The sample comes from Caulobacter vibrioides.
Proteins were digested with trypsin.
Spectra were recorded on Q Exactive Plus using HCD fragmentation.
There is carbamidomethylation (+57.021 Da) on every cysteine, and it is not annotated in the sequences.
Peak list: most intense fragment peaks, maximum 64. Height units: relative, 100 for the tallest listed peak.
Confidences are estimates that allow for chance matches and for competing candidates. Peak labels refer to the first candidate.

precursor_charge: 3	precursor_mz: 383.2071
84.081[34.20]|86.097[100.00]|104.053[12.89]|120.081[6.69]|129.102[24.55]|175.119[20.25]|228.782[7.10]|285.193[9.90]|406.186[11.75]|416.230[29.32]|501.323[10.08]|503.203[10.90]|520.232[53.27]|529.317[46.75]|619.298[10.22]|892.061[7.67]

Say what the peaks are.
{"immonium K-NH3": 84.081, "immonium L/I": 86.097, "immonium M": 104.053, "y1": 175.119, "b3": 285.193, "y3": 406.186, "b4": 416.230, "a5": 501.323, "y4-NH3": 503.203, "y4": 520.232, "b5": 529.317, "y5": 619.298}

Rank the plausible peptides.
KGVMIVNCAR - secure, 99%

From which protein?
D-3-phosphoglycerate dehydrogenase (CCNA_03322, A0A0H3CCT7), residues 224 to 233.

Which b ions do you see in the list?
b3, b4 and b5.